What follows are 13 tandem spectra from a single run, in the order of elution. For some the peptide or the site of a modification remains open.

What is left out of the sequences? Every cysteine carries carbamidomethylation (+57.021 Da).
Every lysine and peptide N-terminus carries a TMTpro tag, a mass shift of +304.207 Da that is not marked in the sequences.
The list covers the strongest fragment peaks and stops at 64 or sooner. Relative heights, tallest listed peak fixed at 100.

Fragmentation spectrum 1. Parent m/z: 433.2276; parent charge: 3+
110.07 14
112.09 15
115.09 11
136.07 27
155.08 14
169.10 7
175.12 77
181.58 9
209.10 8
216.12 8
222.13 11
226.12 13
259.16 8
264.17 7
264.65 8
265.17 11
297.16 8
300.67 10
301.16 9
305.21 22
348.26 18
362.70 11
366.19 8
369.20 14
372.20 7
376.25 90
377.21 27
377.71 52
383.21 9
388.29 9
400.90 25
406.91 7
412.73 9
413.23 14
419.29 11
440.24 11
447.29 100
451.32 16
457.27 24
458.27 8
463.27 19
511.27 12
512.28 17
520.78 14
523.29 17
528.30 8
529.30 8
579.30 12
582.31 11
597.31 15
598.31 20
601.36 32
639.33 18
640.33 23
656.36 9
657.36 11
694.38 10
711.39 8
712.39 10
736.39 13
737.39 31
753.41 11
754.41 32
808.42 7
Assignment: AAPGAAGS(ph)RR
P(correct): 0.99
Elemental formula: C44[13C]7H90N17[15N]2O18P
Explained intensity: 43%
Bond coverage: 4 of 9
From protein: Histone H1.10 (H1-10, Q92522)
Location: 147-156
Residues the ladder does not order: P3-G4, A5-R9
Labelled peaks:
imm R-17 112.09
y1 175.12
internal APG 226.12
y5-98^2+ 264.65
internal APGA 297.16
whole tag 305.21
a1 348.26
b1 376.25
y8-98^2+ 377.21
y9-98^2+ 412.73
a2 419.29
b2 447.29
y4-98 457.27
y5-98 528.30
b4 601.36
y7-98 656.36
y8-98 753.41

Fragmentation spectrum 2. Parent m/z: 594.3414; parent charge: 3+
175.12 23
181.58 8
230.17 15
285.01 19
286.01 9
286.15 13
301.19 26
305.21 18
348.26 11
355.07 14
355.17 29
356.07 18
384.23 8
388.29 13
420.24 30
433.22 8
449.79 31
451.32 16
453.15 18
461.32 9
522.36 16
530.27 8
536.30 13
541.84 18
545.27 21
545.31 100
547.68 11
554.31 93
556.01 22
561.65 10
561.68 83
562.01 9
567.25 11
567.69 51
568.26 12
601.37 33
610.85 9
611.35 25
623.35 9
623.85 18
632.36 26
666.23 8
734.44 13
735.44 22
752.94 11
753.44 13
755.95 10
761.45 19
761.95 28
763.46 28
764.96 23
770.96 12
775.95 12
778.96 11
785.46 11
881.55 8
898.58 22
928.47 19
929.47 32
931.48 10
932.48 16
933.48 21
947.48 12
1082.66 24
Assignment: RAS(ph)PSPPPKR
P(correct): 0.90
Elemental formula: C63[13C]14H132N19[15N]4O22P
Explained intensity: 24%
Bond coverage: 4 of 9
From protein: Serine/arginine repetitive matrix protein 1 (SRRM1, Q8IYB3)
Location: 624-633
Residues the ladder does not order: A2-S3, P4-S5, P6-K9
Labelled peaks:
y1 175.12
b3-98^2+ 301.19
whole tag 305.21
b5-18^2+ 433.22
y5^2+ 449.79
b1 461.32
b7-18^2+ 530.27
y7^2+ 541.84
prec-98^3+ 561.68
b3-98 601.37
b5-98 785.46
y5-17 881.55
y5 898.58
y7 1082.66

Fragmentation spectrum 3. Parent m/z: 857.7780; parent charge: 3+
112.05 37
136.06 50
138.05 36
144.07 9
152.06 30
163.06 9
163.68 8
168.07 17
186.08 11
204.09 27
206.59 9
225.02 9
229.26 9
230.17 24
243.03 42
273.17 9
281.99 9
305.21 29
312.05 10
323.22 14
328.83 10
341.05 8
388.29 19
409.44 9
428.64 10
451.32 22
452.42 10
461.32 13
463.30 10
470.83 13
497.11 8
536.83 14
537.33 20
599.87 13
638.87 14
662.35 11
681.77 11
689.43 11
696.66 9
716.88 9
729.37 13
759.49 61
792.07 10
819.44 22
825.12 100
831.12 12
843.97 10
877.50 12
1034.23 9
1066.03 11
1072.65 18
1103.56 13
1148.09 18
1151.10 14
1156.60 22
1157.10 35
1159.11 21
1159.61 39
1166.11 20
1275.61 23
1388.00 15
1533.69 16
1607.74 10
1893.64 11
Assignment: RVES(ph)EESGDEEGKK
P(correct): 0.50
Alternatives: RVESEES(ph)GDEEGKK (prob. 0.40)
These differ only in where the modification sits.
From protein: Protein phosphatase 1 regulatory subunit 7 (PPP1R7, Q15435)
Location: 21-34
Labelled peaks under the best match:
whole tag 305.21
y1 451.32
b1 461.32
y3^2+ 470.83
y5^2+ 599.87
b3 689.43
prec-98^3+ 825.12
b7-98 1103.56
b9-98 1275.61
b11-98 1533.69

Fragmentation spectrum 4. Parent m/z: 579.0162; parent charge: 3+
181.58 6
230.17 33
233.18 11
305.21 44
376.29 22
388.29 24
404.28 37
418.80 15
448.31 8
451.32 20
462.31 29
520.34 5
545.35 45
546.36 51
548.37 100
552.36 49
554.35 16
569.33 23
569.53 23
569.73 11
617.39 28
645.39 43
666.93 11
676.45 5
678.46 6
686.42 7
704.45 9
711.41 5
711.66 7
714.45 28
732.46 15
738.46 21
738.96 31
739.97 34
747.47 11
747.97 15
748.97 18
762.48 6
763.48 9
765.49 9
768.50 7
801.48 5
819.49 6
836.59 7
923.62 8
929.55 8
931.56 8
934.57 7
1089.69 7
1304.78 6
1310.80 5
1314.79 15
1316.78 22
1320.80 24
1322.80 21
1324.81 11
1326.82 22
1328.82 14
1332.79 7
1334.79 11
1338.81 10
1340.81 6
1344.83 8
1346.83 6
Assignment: VKSPS(ph)PK
P(correct): 0.99
Elemental formula: C57[13C]21H135N12[15N]6O22P
Explained intensity: 39%
Bond coverage: 5 of 6
From protein: U2 snRNP-associated SURP motif-containing protein (U2SURP, O15042)
Location: 944-950
Residues the ladder does not order: P4-S5
Labelled peaks:
whole tag 305.21
a1 376.29
b1 404.28
b2^2+ 418.80
y1 451.32
b3^2+ 462.31
b5-98^2+ 545.35
prec-98^3+ 546.36
y2 548.37
y3-98 617.39
y4-98 714.45
y5-98 801.48
b2 836.59
b3 923.62
b5-98 1089.69

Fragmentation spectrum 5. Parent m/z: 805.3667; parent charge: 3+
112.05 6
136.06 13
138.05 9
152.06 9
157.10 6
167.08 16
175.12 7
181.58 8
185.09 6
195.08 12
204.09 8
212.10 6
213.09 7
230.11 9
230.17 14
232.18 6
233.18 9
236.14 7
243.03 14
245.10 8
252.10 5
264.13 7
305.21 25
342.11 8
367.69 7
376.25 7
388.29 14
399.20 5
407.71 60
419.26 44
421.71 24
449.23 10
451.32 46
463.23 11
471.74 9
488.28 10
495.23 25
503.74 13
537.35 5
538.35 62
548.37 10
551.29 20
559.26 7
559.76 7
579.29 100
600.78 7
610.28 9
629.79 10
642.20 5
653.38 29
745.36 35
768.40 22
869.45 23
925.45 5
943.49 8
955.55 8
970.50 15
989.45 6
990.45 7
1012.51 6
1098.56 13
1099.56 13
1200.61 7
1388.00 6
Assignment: NCPS(ph)PM(ox)QTGATTDDSK
P(correct): 0.99
Elemental formula: C82[13C]14H159N22[15N]4O39PS2
Explained intensity: 50%
Bond coverage: 9 of 15
From protein: ELAV-like protein 4 (ELAVL4, P26378)
Location: 35-50
Residues the ladder does not order: P3-T8, G9-A10
Labelled peaks:
internal QT-18 212.10
internal QT 230.11
internal PM(ox) 245.10
whole tag 305.21
b1 419.26
y1 451.32
y2 538.35
a2 551.29
b2 579.29
y3 653.38
b4-98 745.36
y4 768.40
y5 869.45
y6 970.50
b6-98 989.45
b6-98 isotope 990.45
y8 1098.56
y8 isotope 1099.56

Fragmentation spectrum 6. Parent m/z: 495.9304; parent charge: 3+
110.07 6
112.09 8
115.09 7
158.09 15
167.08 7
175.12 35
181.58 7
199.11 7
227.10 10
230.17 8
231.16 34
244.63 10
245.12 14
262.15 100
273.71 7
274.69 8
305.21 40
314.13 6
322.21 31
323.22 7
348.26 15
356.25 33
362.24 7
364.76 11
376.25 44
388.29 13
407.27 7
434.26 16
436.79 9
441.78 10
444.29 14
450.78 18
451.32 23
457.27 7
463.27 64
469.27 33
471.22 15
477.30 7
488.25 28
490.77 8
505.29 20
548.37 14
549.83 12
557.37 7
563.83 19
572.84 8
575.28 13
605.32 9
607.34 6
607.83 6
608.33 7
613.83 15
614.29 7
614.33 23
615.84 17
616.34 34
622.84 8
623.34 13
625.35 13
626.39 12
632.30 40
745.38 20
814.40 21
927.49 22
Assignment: RLS(ph)LGSPESR
P(correct): 0.99
Elemental formula: C53[13C]7H106N17[15N]2O22P
Explained intensity: 54%
Bond coverage: 7 of 9
From protein: Probable G-protein coupled receptor 162 (GPR162, Q16538)
Location: 537-546
Residues the ladder does not order: L2-S3, P7-E8
Labelled peaks:
imm R-17 112.09
y1-17 158.09
y1 175.12
internal PE-28 199.11
internal PE 227.10
b1^2+ 231.16
y4^2+ 244.63
y2-17 245.12
y2 262.15
whole tag 305.21
internal SPE 314.13
b3-98^2+ 322.21
b5-98^2+ 407.27
b6-98^2+ 450.78
prec-98^3+ 463.27
y4-17 471.22
y4 488.25
b6-18^2+ 490.77
b2-17 557.37
b8-98^2+ 563.83
y5 575.28
b9-98^2+ 607.34
y6-18 614.29
y6 632.30
y7 745.38
y8-98 814.40
y9-98 927.49

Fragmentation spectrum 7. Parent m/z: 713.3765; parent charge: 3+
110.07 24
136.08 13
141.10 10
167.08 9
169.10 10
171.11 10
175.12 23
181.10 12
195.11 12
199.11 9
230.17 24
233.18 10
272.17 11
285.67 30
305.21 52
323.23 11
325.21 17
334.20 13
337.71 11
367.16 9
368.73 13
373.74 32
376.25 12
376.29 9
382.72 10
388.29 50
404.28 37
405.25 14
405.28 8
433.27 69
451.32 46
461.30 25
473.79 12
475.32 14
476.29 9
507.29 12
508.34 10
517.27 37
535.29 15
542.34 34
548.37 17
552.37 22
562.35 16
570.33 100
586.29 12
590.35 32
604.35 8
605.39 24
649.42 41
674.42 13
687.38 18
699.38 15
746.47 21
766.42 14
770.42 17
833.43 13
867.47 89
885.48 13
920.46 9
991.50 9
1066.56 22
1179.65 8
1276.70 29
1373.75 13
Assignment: QHPPPLAQPALS(ph)PASSR
P(correct): 0.99
Elemental formula: C85[13C]7H150N25[15N]2O29P
Explained intensity: 51%
Bond coverage: 6 of 16
From protein: Transcription factor SOX-11 (SOX11, P35716)
Location: 321-337
Residues the ladder does not order: P5-S12, P13-S16
Labelled peaks:
imm H 110.07
internal PA-28 141.10
internal PA 169.10
y1 175.12
internal PP 195.11
b2^2+ 285.67
whole tag 305.21
b3^2+ 334.20
b4^2+ 382.72
internal PPPL 405.25
a1 405.28
b1 433.27
internal PPPLA 476.29
internal PPLAQ 507.29
y5 517.27
a2 542.34
b2 570.33
y6-98 586.29
internal PPPLAQ 604.35
y14-98^2+ 687.38
y7-98 699.38
y8-98 770.42
y9-98 867.47
y11-98 1066.56
y12-98 1179.65
y13-98 1276.70
y14-98 1373.75

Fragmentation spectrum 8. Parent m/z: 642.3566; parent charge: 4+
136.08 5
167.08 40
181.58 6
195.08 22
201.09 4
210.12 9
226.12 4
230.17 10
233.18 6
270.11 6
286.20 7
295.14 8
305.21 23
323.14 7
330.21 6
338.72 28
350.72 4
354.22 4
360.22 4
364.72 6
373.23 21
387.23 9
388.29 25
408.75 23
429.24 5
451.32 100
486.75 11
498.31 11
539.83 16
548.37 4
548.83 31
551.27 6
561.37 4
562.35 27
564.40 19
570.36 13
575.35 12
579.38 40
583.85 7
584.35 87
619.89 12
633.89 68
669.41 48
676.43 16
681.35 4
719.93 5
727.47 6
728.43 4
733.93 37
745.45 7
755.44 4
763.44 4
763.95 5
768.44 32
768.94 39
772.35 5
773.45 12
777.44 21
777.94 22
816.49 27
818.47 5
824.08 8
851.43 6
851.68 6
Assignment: KNGSTAVAESVAS(ph)PQK
P(correct): 0.99
Elemental formula: C89[13C]21H188N23[15N]6O37P
Explained intensity: 70%
Bond coverage: 10 of 15
From protein: TP53-binding protein 1 (TP53BP1, Q12888)
Location: 1016-1031
Residues the ladder does not order: K1-S4, V11-S13
Labelled peaks:
internal AE 201.09
internal PQ 226.12
whole tag 305.21
y3-17^2+ 330.21
y3^2+ 338.72
y4-98^2+ 373.23
y5-98^2+ 408.75
y1 451.32
b4^2+ 498.31
b5-18^2+ 539.83
b5^2+ 548.83
y2-18 561.37
y2-17 562.35
b6-18^2+ 575.35
y2 579.38
b6^2+ 584.35
b7^2+ 633.89
b8^2+ 669.41
y3 676.43
b9^2+ 733.93
y4-98 745.45
b10-18^2+ 768.44
b10-18^2+ isotope 768.94
b10^2+ 777.44
b10^2+ isotope 777.94
y5-98 816.49

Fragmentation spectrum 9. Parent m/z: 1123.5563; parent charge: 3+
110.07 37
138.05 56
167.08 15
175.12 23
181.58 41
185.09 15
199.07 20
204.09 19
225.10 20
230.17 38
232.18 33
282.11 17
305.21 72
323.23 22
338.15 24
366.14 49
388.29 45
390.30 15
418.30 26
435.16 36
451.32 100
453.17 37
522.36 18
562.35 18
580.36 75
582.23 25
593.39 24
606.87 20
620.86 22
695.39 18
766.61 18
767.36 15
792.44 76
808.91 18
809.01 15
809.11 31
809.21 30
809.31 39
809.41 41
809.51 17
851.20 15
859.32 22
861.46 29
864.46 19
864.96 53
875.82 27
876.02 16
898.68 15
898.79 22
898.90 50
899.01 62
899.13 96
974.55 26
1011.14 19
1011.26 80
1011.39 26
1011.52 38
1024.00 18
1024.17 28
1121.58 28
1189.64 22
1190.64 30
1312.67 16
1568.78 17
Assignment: LKETCVSGEDPTQGADLS(ph)PDEK
P(correct): 0.90
Elemental formula: C121[13C]21H234N29[15N]6O53PS
Explained intensity: 24%
Bond coverage: 7 of 21
From protein: A-kinase anchor protein 12 (AKAP12, Q02952)
Location: 466-487
Residues the ladder does not order: K2-C5, V6-D10, P11-S18
Labelled peaks:
whole tag 305.21
a1 390.30
b1 418.30
y1 451.32
y2-18 562.35
y2 580.36
b5^2+ 620.86
y3 695.39
y4 792.44
y5-98 861.46
b10^2+ 864.46
y6-98 974.55

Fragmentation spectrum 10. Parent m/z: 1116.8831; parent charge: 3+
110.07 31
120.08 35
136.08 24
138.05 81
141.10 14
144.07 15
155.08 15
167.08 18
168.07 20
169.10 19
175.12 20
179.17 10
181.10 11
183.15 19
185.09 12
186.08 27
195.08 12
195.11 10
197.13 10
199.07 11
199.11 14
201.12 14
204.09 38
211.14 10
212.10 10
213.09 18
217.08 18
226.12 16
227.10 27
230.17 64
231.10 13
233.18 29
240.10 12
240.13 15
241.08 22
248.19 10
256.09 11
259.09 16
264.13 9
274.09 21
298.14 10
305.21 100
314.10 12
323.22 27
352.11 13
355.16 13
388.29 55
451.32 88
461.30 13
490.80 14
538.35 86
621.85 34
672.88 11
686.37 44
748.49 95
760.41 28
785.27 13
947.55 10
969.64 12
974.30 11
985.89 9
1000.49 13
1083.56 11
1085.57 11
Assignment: KGGEFDEFVNDDT(ph)DDDLPISK
P(correct): 0.90
Elemental formula: C125[13C]21H226N27[15N]6O53P
Explained intensity: 32%
Bond coverage: 6 of 20
From protein: RNA polymerase-associated protein CTR9 homolog (CTR9, Q6PD62)
Location: 913-933
Residues the ladder does not order: K1-E4, F5-D6, F8-L17, P18-I19
Labelled peaks:
imm F 120.08
whole tag 305.21
y1 451.32
b4^2+ 490.80
y2 538.35
b6^2+ 621.85
b7^2+ 686.37
y4 748.49

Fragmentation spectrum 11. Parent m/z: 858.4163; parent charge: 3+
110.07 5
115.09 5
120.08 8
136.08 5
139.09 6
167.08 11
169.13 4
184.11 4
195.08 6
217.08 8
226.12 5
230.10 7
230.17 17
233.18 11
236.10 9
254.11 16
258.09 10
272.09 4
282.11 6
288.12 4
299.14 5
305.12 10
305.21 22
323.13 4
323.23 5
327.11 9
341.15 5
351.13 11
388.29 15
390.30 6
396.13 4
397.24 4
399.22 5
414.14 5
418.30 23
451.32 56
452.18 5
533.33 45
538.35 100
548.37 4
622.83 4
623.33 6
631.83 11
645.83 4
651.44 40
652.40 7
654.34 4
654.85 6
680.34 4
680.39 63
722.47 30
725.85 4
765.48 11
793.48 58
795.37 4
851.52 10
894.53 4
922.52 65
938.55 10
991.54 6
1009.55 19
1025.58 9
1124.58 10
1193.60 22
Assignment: LDFIESDS(ph)PCSSEALSK
P(correct): 0.99
Elemental formula: C95[13C]14H176N21[15N]4O41PS
Explained intensity: 72%
Bond coverage: 14 of 16
From protein: Eukaryotic translation initiation factor 4 gamma 3 (EIF4G3, O43432)
Location: 1402-1418
Residues the ladder does not order: S8-C10
Labelled peaks:
imm F 120.08
internal ES 217.08
internal PC-28 230.10
internal PC 258.09
internal SEA 288.12
whole tag 305.21
a1 390.30
b1 418.30
y1 451.32
b2 533.33
y2 538.35
y3 651.44
a3 652.40
b3 680.39
y4 722.47
a4 765.48
b4 793.48
y5 851.52
a5 894.53
b5 922.52
y6 938.55
b6-18 991.54
b6 1009.55
y7 1025.58
b7 1124.58
b8-98 1193.60

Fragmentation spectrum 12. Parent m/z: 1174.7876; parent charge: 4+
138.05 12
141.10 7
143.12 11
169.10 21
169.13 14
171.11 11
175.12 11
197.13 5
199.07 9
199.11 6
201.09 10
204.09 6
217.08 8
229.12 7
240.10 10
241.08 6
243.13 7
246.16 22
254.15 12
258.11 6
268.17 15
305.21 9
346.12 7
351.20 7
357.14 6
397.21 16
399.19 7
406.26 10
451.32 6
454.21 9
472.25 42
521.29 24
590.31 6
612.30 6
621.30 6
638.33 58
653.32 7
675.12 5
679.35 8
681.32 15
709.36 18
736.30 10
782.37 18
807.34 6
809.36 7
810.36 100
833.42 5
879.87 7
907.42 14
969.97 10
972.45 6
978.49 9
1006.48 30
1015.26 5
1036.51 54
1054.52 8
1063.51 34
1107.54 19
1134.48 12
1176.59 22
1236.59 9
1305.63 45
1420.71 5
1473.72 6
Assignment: TDCEPVGLEPAVEQSS(ph)AASELAEASSEELAEAPTEAPSPEAR
P(correct): 0.90
Elemental formula: C186[13C]7H309N48[15N]2O81PS
Explained intensity: 84%
Bond coverage: 14 of 41
Residues the ladder does not order: P10-A11, V12-A32, P33-S38, P39-E40
Labelled peaks:
internal PA-28 141.10
internal GL-28 143.12
internal PA 169.10
internal PV-28 169.13
internal GL 171.11
y1 175.12
internal PV 197.13
internal SE-18 199.07
internal PT 199.11
internal AE 201.09
internal SE 217.08
internal VE 229.12
internal EQ-18 240.10
internal LE 243.13
y2 246.16
internal PVG 254.15
internal EQ 258.11
internal PAV 268.17
whole tag 305.21
internal SEE 346.12
internal GLEP 397.21
internal EAPT 399.19
b1 406.26
y4 472.25
b2 521.29
internal PAVEQS 612.30
y6-18 638.33
a3 653.32
b3 681.32
y7-18 709.36
a4 782.37
b4 810.36
b5 907.42
a6 978.49
b6 1006.48
y10-18 1036.51
y10 1054.52
b7 1063.51
y11-18 1107.54
b8 1176.59
y12-18 1236.59
b9 1305.63
y14-18 1420.71
b11 1473.72

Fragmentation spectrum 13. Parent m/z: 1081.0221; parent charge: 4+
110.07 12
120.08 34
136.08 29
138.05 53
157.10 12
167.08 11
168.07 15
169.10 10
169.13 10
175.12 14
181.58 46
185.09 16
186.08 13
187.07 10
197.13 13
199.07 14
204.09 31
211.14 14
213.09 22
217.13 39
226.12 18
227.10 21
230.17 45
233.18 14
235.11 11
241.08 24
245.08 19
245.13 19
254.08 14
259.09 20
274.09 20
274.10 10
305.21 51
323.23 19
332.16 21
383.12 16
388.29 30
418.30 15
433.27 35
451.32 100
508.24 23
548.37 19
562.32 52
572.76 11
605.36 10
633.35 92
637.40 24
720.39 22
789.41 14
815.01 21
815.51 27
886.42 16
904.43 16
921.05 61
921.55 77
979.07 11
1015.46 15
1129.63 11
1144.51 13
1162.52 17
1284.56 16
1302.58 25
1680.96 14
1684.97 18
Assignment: QEASS(ph)DEEASPFSGEEDVSDPDALRPLLSLQWK
P(correct): 0.75
Alternatives: QEASSDEEAS(ph)PFSGEEDVSDPDALRPLLSLQWK (prob. 0.10)
These differ only in where the modification sits.
From protein: Lysine-specific demethylase 4B (KDM4B, O94953)
Location: 629-661
Labelled peaks under the best match:
imm F 120.08
internal SGE 274.10
whole tag 305.21
internal SPF 332.16
b1 433.27
y1 451.32
b2 562.32
a3 605.36
b3 633.35
y2 637.40
b4 720.39
b5-98 789.41
y11^2+ 815.01
y11^2+ isotope 815.51
b6-98 904.43
y13^2+ 921.05
y13^2+ isotope 921.55
b8-98 1162.52

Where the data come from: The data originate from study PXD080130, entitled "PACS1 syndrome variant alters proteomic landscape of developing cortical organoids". The sample under study is from Homo sapiens. Organoids were sonicated and digested with trypsin on S-Traps, then labelled in five TMTpro 16-plexes with a pooled reference channel. Peptides were split for high-pH reverse-phase fractionation (8 fractions) and Fe-NTA phosphopeptide enrichment (5 fractions), then analysed on an Orbitrap Fusion Lumos. Recorded for this sample: material: cortical organoids. The enzyme used for digestion was trypsin. Run on Orbitrap Fusion Lumos, fragmented with HCD.